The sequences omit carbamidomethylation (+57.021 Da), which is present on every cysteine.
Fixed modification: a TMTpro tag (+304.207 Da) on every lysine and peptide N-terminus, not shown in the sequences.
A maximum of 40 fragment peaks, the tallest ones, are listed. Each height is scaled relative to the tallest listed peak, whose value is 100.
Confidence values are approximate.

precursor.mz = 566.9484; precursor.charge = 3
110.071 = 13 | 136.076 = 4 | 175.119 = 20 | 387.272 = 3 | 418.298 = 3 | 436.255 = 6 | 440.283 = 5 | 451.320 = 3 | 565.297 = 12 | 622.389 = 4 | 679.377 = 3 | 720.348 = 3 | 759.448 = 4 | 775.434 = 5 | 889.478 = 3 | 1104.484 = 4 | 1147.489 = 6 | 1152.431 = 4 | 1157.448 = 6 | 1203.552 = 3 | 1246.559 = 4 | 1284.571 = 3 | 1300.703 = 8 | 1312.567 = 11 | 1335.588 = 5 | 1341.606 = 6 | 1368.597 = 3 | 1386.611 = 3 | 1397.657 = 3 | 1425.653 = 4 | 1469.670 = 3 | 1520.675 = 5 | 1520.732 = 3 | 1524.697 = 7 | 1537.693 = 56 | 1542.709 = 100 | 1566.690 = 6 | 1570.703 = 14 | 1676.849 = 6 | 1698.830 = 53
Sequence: MVSGMYMGELVR + a sodium ion in place of a proton (+21.982 Da) (site open)
Est. probability: 0.40
Interpreted peaks: 136.076 is imm(Y) | 175.119 is y1 | 387.272 is y3 | 436.255 is b1 | 679.377 is b4 | 1147.489 is y10-NH3 | 1246.559 is y11-NH3 | 1284.571 is a9 | 1312.567 is b9 | 1397.657 is a10 | 1425.653 is b10 | 1698.830 is precursor

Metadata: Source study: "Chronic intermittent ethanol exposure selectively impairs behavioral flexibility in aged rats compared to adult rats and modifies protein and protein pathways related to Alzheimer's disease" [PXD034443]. The analysed material came from Rattus norvegicus. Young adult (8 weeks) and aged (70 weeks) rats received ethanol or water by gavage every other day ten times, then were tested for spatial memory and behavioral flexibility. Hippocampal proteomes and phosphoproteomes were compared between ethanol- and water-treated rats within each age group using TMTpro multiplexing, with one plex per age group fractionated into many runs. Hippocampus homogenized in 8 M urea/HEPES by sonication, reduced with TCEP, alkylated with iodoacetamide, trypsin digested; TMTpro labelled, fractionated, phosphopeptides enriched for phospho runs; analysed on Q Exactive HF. The sample: material: hippocampus; time: young adult (8 weeks old at start); tmt mix: ethanol gavage and water gavage rats; fraction: 10. The peptides come from proteins digested with trypsin. Tandem mass spectra were obtained on Q Exactive HF.